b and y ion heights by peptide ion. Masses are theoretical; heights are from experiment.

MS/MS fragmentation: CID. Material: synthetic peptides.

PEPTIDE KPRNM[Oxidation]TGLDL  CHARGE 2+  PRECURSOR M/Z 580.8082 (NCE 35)
[226.155, 2] "b2+"
[247.129, 3] "y2+"
[401.205, 2] "b7++"
[417.234, 1] "y4+"
[457.747, 15] "b8++"
[515.261, 100] "b9++"
[516.761, 5] "y9++"
[518.282, 1] "y5+"
[643.334, 2] "b5+"
[801.404, 1] "b7+"
[914.488, 2] "b8+"
[935.461, 2] "y8+"
[1032.514, 6] "y9+"

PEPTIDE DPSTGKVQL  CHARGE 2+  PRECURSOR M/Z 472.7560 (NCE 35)
[213.087, 38] "b2+"
[244.166, 2] "y4++"
[260.160, 12] "y2+"
[300.119, 29] "b3+"
[323.200, 4] "y6++"
[343.179, 4] "b7++"
[359.229, 17] "y3+"
[366.716, 27] "y7++"
[401.167, 23] "b4+"
[407.209, 71] "b8++"
[415.243, 54] "y8++"
[458.188, 12] "b5+"
[487.324, 8] "y4+"
[544.345, 100] "y5+"
[586.283, 13] "b6+"
[645.393, 52] "y6+"
[685.352, 23] "b7+"
[732.425, 50] "y7+"
[813.410, 46] "b8+"

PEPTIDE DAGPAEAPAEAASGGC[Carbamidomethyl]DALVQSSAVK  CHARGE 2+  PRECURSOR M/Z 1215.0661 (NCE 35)
[404.250, 2] "y4+"
[491.282, 8] "y5+"
[541.225, 6] "b6+"
[612.262, 20] "b7+"
[619.341, 19] "y6+"
[718.409, 18] "y7+"
[780.352, 4] "b9+"
[831.493, 9] "y8+"
[902.531, 11] "y9+"
[909.395, 26] "b10+"
[944.957, 16] "y20++"
[980.432, 14] "b11+"
[1009.478, 4] "y21++"
[1017.557, 7] "y10+"
[1051.469, 19] "b12+"
[1093.523, 27] "y23++"
[1122.034, 64] "y24++"
[1138.501, 14] "b13+"
[1157.553, 8] "y25++"
[1177.588, 9] "y11+"
[1195.523, 5] "b14+"
[1234.610, 16] "y12+"
[1252.544, 3] "b15+"
[1291.631, 34] "y13+"
[1378.663, 45] "y14+"
[1412.575, 4] "b16+"
[1449.700, 34] "y15+"
[1520.737, 32] "y16+"
[1527.602, 6] "b17+"
[1598.639, 5] "b18+"
[1649.780, 13] "y17+"
[1711.723, 11] "b19+"
[1720.817, 2] "y18+"
[1810.791, 17] "b20+"
[1817.870, 100] "y19+"
[1888.907, 24] "y20+"
[1938.850, 8] "b21+"

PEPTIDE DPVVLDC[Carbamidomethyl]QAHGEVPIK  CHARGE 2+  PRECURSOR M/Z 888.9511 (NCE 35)
[260.197, 1] "y2+"
[312.155, 11] "b3+"
[357.250, 34] "y3+"
[411.224, 9] "b4+"
[425.743, 2] "y8++"
[456.318, 22] "y4+"
[489.772, 2] "y9++"
[524.308, 11] "b5+"
[569.787, 3] "y10++"
[585.361, 4] "y5+"
[596.774, 1] "b11++"
[627.301, 4] "y11++"
[639.335, 10] "b6+"
[642.382, 23] "y6+"
[661.296, 6] "b12++"
[683.843, 19] "y12++"
[710.830, 6] "b13++"
[733.377, 26] "y13++"
[759.356, 10] "b14++"
[779.441, 22] "y7+"
[782.911, 12] "y14++"
[799.365, 6] "b7+"
[815.898, 8] "b15++"
[831.438, 100] "y15++"
[850.478, 16] "y8+"
[927.424, 8] "b8+"
[978.537, 7] "y9+"
[998.461, 11] "b9+"
[1135.520, 18] "b10+"
[1138.567, 32] "y10+"
[1192.542, 5] "b11+"
[1253.594, 38] "y11+"
[1321.584, 35] "b12+"
[1366.678, 36] "y12+"
[1420.653, 84] "b13+"
[1465.747, 11] "y13+"
[1564.815, 1] "y14+"
[1630.789, 9] "b15+"

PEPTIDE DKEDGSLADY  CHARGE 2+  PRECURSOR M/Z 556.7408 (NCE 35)
[182.081, 27] "y1+"
[244.129, 5] "b2+"
[297.108, 56] "y2+"
[368.145, 17] "y3+"
[373.172, 10] "b3+"
[408.690, 3] "b8++"
[466.204, 26] "b9++"
[481.229, 32] "y4+"
[488.199, 26] "b4+"
[499.227, 7] "y9++"
[545.220, 17] "b5+"
[568.261, 8] "y5+"
[625.283, 13] "y6+"
[632.252, 21] "b6+"
[740.310, 9] "y7+"
[745.336, 47] "b7+"
[816.373, 84] "b8+"
[869.352, 16] "y8+"
[931.400, 100] "b9+"